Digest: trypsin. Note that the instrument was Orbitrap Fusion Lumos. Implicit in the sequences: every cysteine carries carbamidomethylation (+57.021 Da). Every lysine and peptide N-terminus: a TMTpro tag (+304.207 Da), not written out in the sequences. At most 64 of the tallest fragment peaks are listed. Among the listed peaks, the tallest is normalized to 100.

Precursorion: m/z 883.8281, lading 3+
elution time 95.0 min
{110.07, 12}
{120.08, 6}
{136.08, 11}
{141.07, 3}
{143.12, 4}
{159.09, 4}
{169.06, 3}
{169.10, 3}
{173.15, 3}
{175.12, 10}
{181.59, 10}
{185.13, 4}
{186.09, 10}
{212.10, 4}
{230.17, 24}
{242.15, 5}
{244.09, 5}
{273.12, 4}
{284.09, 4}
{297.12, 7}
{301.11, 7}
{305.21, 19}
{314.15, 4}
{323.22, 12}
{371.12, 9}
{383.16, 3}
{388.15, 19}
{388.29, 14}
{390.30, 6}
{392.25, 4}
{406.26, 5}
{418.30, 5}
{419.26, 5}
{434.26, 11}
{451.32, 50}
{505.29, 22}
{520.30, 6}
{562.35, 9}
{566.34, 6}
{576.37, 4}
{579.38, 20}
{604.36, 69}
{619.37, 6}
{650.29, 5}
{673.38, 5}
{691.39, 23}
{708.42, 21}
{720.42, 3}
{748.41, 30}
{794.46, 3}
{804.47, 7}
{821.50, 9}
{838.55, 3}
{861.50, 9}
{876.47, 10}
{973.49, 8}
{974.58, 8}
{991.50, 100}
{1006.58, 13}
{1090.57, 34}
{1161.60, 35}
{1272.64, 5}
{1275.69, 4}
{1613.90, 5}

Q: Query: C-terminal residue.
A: Lysine (K).

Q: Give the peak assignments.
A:
991.50 → b7
604.36 → b3
451.32 → y1
1161.60 → b9
1090.57 → b8
748.41 → b5
691.39 → b4
505.29 → b2
708.42 → y3
579.38 → y2
305.21 → tag ion
388.15 → int. SGQD
1006.58 → y6
434.26 → b1
876.47 → b6
186.09 → int. GQ
562.35 → y2-17
821.50 → y4
973.49 → b7-18
804.47 → y4-17
301.11 → int. GQD
244.09 → int. QD
242.15 → int. LQ
673.38 → b4-18
406.26 → a1
576.37 → a3
185.13 → int. AL
273.12 → int. SGQ
314.15 → int. QGQ
720.42 → a5

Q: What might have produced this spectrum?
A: EAVSGQDVALAGLQGQLEQK
Confidence: confident

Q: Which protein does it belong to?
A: Golgin subfamily A member 4 (Golga4, Q91VW5), residues 1114 to 1133.